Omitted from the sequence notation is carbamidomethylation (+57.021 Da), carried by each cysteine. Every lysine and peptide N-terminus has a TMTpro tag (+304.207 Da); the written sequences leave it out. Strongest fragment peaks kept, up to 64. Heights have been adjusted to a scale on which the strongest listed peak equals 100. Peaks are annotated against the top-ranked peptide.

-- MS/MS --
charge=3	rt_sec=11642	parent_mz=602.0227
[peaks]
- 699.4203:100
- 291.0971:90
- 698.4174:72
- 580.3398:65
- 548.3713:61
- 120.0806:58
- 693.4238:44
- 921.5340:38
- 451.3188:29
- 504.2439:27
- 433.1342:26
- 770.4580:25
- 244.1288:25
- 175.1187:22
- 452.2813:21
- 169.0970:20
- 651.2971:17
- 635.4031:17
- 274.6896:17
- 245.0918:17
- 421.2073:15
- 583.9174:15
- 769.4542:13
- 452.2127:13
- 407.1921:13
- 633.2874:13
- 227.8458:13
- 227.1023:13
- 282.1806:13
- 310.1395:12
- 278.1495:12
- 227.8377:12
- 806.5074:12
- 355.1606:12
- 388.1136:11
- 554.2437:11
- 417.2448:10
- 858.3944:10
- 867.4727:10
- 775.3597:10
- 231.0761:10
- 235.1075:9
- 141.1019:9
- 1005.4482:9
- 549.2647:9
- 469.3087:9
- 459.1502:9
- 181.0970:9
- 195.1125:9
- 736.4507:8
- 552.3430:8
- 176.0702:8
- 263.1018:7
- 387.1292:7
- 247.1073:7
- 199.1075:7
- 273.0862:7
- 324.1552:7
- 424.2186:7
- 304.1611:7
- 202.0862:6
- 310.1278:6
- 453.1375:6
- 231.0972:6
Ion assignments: 451.3188 -> y1 +K, 548.3713 -> y2 +P, 274.6896 -> y2^2, 635.4031 -> y3 +S, 736.4507 -> y4 +T, 452.2813 -> b1 +F, 580.3398 -> b2 +Q, 693.4238 -> b3 +I, 806.5074 -> b4 +L, 921.5340 -> b5 +D, 552.3430 -> a2, 120.0806 -> imm. F
Proposed peptide: FQILDFTSPK, 99%
Backbone bonds with an ion: 9 of 9
Protein: Large ribosomal subunit protein uL1m (MRPL1, Q9BYD6)
Residues whose order the peaks leave open: none

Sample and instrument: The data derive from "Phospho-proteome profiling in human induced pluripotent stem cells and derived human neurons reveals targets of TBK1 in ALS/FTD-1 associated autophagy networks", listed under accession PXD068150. The sample is from Homo sapiens. Sample conditions: method: TMTpro 18-plex, Orbitrap HCD MS2. Digestion of the proteins employed trypsin. Dissociation method: HCD.